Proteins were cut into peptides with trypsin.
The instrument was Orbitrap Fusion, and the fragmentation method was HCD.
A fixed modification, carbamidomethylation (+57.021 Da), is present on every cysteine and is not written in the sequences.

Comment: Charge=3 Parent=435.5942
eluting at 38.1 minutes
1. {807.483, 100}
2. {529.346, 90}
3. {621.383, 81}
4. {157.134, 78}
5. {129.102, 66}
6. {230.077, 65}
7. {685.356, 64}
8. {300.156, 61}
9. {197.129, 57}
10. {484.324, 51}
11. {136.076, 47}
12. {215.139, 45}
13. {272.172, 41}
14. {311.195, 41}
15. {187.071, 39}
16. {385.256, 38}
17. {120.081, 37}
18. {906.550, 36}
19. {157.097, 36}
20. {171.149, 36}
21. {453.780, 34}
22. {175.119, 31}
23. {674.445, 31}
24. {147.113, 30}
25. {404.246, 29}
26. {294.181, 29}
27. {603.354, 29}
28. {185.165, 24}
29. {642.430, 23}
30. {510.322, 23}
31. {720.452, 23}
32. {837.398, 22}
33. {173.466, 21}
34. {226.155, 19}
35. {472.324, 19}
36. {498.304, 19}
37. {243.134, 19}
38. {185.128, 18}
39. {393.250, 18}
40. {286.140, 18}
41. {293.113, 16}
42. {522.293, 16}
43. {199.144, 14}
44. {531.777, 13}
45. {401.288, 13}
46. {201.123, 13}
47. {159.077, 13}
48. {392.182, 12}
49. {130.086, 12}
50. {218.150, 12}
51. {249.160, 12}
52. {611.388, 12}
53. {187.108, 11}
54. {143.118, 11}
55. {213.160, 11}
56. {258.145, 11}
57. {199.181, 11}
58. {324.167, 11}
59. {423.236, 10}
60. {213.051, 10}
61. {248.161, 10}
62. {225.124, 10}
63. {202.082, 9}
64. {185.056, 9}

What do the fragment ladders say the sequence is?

With a charge of 3+, the precursor at m/z 435.5942 amounts to 1303.761 Da as a neutral molecule.

From the C-terminus, the y series, with water plus one proton (19.018) as its origin:
y1 175.119: +156.101 = R
y2 272.172: +97.053 = P
y3 385.256: +113.084 = L/I
y4 484.324: +99.068 = V
y5 621.383: +137.059 = H
y6 720.452: +99.069 = V
y7 807.483: +87.031 = S
y8 906.550: +99.067 = V
From the final y ion to the whole peptide (MH+): 398.22 = an unread stretch

b ions read from the N-terminal end; the starting point is a proton (1.007):
b? 157.097: +156.090 = a gap that could be R, or G + V
b? 286.140: +129.043 = E

Joining the ladders at b 286.140 and y 906.550: 113.09 = L/I

What the steps support is <156.090>ELVSVHVLPR; they leave the rest open. Read L as L or I.

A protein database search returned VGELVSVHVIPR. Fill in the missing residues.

The gap of 156.090 is VG, calculated 156.090.
Its calculated mass is 1303.761 Da, and the precursor gives 1303.761.

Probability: 99%
Peak annotations: 129.102 (a2) | 157.097 (b2) | 175.119 (y1) | 258.145 (a3) | 272.172 (y2) | 286.140 (b3) | 300.156 (internal-GEL) | 311.195 (y5(2+)) | 324.167 (internal-SVH) | 385.256 (y3) | 404.246 (y7(2+)) | 423.236 (internal-VSVH) | 453.780 (y8(2+)) | 484.324 (y4) | 510.322 (y9(2+)) | 603.354 (y11(2+)) | 621.383 (y5) | 720.452 (y6) | 807.483 (y7) | 906.550 (y8)